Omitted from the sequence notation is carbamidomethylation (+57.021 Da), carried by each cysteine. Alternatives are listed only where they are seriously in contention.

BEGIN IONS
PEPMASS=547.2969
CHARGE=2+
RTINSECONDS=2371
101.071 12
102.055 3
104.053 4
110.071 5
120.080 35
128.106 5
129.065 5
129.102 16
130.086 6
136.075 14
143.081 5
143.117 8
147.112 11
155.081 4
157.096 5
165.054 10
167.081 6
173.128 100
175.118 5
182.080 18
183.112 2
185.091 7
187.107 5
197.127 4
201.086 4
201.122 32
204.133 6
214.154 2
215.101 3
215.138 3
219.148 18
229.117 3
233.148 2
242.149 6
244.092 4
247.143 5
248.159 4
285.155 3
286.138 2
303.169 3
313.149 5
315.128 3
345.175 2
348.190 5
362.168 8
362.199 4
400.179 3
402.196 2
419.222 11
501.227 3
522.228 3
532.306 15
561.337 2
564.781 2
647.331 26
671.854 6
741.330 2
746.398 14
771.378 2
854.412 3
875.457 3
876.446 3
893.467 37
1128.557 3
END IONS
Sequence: TVFVDLGNTK
Conf.: very strong
Formula: C49H80N12O16 | Bonds covered: 8 of 9 | Protein: Methylmalonyl-CoA epimerase, mitochondrial (LOC116306131, A0A6P8J344) | Protein positions: 95-104 | Specificity: one end was not made by the enzyme | Order not shown by the fragments: T1-V2
Peaks accounted for: a2 (173.128) | y8 (893.467) | imm F (120.080) | b2 (201.122) | y6 (647.331) | int VF-CO (219.148) | y1-H2O (129.102) | y5 (532.306) | y7 (746.398) | y4 (419.222) | y1 (147.112) | int FVD (362.168) | y1-NH3 (130.086) | int VD-CO (187.107) | int VF (247.143) | b3 (348.190) | y3 (362.199) | y2 (248.159) | int DLGN (400.179) | int DL (229.117) | y8-H2O (875.457) | int VD (215.101) | y8-NH3 (876.446) | int LGN (285.155) | y3-NH3 (345.175) | int DLG (286.138) | y4-NH3 (402.196) | b2-H2O (183.112)

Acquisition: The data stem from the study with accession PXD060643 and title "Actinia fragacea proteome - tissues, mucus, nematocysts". Species: Actinia fragacea. Sample details: extract: SDT buffer protein extract, trypsin digest. Protein digestion was performed with trypsin. Peptides were fragmented with HCD and the spectra were recorded on Q Exactive HF.